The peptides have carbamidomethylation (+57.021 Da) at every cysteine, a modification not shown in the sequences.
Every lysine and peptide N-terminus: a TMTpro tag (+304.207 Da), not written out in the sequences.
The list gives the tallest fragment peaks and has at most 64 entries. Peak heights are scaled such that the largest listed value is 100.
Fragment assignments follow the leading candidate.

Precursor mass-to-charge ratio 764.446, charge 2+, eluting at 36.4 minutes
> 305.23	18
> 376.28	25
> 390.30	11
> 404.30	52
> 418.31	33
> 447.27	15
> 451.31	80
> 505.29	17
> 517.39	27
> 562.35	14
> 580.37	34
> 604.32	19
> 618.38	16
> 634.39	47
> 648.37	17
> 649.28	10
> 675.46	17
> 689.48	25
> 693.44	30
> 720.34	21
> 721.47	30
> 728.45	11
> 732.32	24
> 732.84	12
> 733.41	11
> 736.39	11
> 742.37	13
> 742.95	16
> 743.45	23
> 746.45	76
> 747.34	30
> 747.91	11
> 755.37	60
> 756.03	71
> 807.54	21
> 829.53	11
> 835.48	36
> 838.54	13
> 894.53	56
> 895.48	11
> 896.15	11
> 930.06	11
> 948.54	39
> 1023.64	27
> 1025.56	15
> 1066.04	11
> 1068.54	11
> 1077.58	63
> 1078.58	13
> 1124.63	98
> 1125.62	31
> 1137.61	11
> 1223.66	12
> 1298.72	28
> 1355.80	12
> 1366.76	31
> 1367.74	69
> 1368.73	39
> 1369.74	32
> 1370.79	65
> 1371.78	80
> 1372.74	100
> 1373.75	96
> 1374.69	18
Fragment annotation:
451.31  y1+
580.37  y2+
693.44  y3+
807.54  y4+
894.53  y5+
1023.64  y6+
1124.63  y7+
404.30  b1+
505.29  b2+
634.39  b3+
721.47  b4+
835.48  b5+
948.54  b6+
1077.58  b7+
562.35  y2-H2O+
675.46  y3-H2O+
376.28  a1+
755.37  precursor-H2O++
895.48  y5+ isotope
1078.58  b7+ isotope
1125.62  y7+ isotope
Top candidate: VTESNLEK (confidence 0.99)
Mods: only the fixed ones
Explained intensity: 40%
Backbone bonds with an ion: 7 of 7
Neutral mass: 1526.877 Da
Residues the ladder does not order: none

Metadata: Species sampled: Homo sapiens. Recorded for this sample: strain: Ramos; material: cells; extract: streptavidin enrichment of probe-labelled proteins (protein-directed ABPP); method: TMT multiplex, MS3, Orbitrap; multiplexed conditions: DMSO or competitors FWG-1A, FWG-1B, FWG-2A, FWG-2B (50 µM, 3 h) followed by alkyne probes FWG-3A, FWG-3B, FWG-4A, FWG-4B (10 µM, 1 h); fraction: 06. Digestion protease: trypsin. Fragmentation used: CID. Expect fragment mass errors of up to 0.5 m/z.